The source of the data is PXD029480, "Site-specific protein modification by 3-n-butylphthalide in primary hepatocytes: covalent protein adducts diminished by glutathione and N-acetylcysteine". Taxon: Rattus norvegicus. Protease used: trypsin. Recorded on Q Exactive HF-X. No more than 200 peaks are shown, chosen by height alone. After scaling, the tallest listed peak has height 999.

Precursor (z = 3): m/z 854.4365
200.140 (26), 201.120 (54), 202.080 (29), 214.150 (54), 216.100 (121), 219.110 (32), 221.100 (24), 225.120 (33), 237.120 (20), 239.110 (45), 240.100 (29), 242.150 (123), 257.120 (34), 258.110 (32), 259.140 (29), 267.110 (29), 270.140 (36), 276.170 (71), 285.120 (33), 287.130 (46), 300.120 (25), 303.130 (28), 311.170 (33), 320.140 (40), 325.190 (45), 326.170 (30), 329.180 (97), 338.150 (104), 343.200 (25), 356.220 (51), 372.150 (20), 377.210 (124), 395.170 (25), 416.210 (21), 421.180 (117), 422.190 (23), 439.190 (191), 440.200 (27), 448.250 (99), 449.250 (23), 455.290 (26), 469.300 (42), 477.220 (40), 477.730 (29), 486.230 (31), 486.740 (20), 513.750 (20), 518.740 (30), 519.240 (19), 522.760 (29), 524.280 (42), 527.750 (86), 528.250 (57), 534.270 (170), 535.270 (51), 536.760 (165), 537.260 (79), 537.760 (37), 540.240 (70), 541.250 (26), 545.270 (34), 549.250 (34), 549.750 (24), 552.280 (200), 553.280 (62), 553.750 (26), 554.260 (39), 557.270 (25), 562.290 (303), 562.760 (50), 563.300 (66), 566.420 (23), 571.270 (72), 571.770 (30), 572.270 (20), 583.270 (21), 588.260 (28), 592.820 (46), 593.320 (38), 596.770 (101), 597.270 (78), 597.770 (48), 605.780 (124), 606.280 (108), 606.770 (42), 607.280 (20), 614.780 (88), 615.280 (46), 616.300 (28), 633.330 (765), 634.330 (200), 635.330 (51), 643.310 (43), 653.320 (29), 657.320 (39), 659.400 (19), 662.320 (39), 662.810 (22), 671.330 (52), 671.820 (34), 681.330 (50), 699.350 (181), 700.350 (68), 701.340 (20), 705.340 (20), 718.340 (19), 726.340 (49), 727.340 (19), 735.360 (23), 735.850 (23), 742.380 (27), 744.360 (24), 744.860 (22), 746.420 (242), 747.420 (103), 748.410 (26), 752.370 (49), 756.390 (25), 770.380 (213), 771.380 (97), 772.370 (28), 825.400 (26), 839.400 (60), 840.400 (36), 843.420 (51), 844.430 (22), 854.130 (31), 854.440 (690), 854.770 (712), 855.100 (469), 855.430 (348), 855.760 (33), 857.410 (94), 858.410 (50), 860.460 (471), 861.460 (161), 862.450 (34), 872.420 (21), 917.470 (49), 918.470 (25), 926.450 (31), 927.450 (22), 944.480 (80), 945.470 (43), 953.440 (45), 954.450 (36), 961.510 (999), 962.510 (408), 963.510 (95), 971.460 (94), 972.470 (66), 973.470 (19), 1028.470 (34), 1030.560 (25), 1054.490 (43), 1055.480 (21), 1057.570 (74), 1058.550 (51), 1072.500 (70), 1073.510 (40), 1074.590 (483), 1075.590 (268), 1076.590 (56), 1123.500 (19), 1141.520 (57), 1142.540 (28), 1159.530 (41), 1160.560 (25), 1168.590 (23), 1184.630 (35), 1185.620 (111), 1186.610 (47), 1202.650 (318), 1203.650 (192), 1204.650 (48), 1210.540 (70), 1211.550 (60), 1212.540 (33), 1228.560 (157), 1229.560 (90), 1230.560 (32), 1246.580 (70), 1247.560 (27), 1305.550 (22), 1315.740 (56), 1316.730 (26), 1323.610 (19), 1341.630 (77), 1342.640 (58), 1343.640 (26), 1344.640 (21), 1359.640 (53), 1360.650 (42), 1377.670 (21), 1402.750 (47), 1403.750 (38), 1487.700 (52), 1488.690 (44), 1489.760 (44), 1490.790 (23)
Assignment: AEHTIFASNTSSLQITNIANATTR - 0.99
Molecular formula: C108H177N33O39
Mass error: -0.2 ppm
Backbone bonds with an ion: 20 of 23
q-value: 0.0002
Protein match: Hydroxyacyl-coenzyme A dehydrogenase, mitochondrial (Hadh, Q9WVK7)
Taxon: Rattus norvegicus
Cleavage: one end was not made by the enzyme
Order not fixed by the main ion series: A1-H3, T23-R24
Fragment assignments: y2 +TR (276.170), y3 +T (377.210), y4 +A (448.250), y5 +N (562.290), y6 +A (633.330), y7 +I (746.420), y8 +N (860.460), y9 +T (961.510), y10 +I (1074.590), y11 +Q (1202.650), y12 +L (1315.740), y13 +S (1402.750), b3 +AEH (338.150), b4 +T (439.190), b5 +I (552.280), b6 +F (699.350), b7 +A (770.380), b8 +S (857.410), b9 +N (971.460), b9²⁺ (486.230), b10 +T (1072.500), b10²⁺ (536.760), b11 +S (1159.530), b12 +S (1246.580), b13 +L (1359.640), b14 +Q (1487.700), b14²⁺ (744.360), y2-NH3 (259.140), y5-NH3 (545.270), y6-NH3 (616.300), y8-NH3 (843.420), y9-NH3 (944.480), y10-NH3 (1057.570), y11-H2O (1184.630), y11-NH3 (1185.620), y11-H2O²⁺ (592.820), b3-H2O (320.140), b4-H2O (421.180), b5-H2O (534.270), b6-H2O (681.330), b7-H2O (752.370), b8-H2O (839.400), b9-H2O (953.440), b9-H2O²⁺ (477.220), b10-H2O (1054.490), b10-NH3 (1055.480), b10-H2O²⁺ (527.750), b11-H2O (1141.520), b11-H2O²⁺ (571.270), b12-H2O (1228.560), b12-H2O²⁺ (614.780), b13-H2O (1341.630), b13-H2O²⁺ (671.330), b13-NH3²⁺ (671.820), b14-H2O²⁺ (735.360), b14-NH3²⁺ (735.850), a5 (524.280), prec³⁺ (854.440), int SN (202.080), int LQ (242.150), int EH (267.110), int SNT-H2O (285.120), int SNT (303.130), int SLQ-H2O (311.170), int SLQ (329.180), int QIT (343.200), int SSLQ (416.210), y4 iso1 (449.250), b10-H2O²⁺ iso1 (528.250), b5-H2O iso1 (535.270), b10²⁺ iso1 (537.260), b10²⁺ iso2 (537.760), b5 iso1 (553.280), b11-H2O²⁺ iso1 (571.770), b11-H2O²⁺ iso2 (572.270), y11-H2O²⁺ iso1 (593.320), b12-H2O²⁺ iso1 (615.280), y6 iso1 (634.330), y6 iso2 (635.330), b6 iso1 (700.350), b14²⁺ iso1 (744.860), y7 iso1 (747.420), b7 iso1 (771.380), b8-H2O iso1 (840.400), y8-NH3 iso1 (844.430), prec³⁺ iso1 (854.770), prec³⁺ iso2 (855.100), prec³⁺ iso3 (855.430), b8 iso1 (858.410), y8 iso1 (861.460), b9-H2O iso1 (954.450), y9 iso1 (962.510), y9 iso2 (963.510), b9 iso1 (972.470), b9 iso2 (973.470), b10 iso1 (1073.510), y10 iso1 (1075.590), y10 iso2 (1076.590), y11 iso1 (1203.650), y11 iso2 (1204.650), b12-H2O iso1 (1229.560), b12-H2O iso2 (1230.560), b13-H2O iso1 (1342.640), b13-H2O iso2 (1343.640), b13-H2O iso3 (1344.640), b13 iso1 (1360.650), y13 iso1 (1403.750)